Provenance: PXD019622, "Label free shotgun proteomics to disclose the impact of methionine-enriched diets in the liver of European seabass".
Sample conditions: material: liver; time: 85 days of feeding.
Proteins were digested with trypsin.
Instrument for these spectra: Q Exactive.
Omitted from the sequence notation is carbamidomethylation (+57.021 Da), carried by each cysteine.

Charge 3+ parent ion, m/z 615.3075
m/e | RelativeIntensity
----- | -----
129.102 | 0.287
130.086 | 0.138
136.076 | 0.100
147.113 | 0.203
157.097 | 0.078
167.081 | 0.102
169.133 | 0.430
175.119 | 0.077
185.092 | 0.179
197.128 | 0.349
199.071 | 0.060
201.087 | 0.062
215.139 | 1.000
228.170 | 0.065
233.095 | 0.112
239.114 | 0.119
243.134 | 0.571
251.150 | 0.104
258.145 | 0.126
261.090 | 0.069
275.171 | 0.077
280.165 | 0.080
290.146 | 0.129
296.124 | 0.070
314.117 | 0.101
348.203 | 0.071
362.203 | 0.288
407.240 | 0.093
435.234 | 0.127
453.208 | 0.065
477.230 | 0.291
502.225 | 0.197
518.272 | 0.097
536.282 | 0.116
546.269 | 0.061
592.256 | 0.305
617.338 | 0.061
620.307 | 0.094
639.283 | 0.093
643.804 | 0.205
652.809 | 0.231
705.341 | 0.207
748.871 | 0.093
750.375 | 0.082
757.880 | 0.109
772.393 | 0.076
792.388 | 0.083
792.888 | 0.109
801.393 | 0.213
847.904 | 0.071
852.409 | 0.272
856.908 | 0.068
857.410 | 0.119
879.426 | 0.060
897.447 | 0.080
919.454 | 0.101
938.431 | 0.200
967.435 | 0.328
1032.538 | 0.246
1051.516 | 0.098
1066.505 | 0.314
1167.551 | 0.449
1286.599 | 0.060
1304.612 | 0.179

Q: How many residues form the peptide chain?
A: A total of 16 residues.

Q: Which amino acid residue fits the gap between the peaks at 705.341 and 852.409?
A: Observed difference: 147.068. Matching residue: phenylalanine (F). Residue mass: 147.068.

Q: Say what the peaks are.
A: y1 at 147.113, y2 at 275.171, y3 at 362.203, y4 at 477.230, y5 at 592.256, y6 at 705.341, y7 at 852.409, y8 at 967.435, y9 at 1066.505, y10 at 1167.551, y11 at 1304.612, y11++ at 652.809, y13++ at 757.880, y14++ at 801.393, b2 at 243.134, y1-H2O at 129.102, y1-NH3 at 130.086, y2-NH3 at 258.145, y11-H2O at 1286.599, y11-H2O++ at 643.804, y13-H2O++ at 748.871, y14-H2O++ at 792.388, y15-H2O++ at 856.908, y15-NH3++ at 857.410, a2 at 215.139, internal SP-CO at 157.097, internal SP-H2O at 167.081, internal SP at 185.092, internal HT at 239.114, internal LH at 251.150, internal PLH at 348.203, internal SPLH at 435.234, internal HTVD at 453.208, y14-H2O++ iso1 at 792.888

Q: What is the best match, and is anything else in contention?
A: IESPLHTVDFLDDSQK
Certainty: 99%
Looks chimeric with: EMAAEMMIGELHPDDR, charge 3, m/z 615.60; its peaks: y1 at 175.119, b2 at 261.090, y2 at 290.146, y4 at 502.225, y5 at 639.283, y8 at 938.431, y9 at 1051.516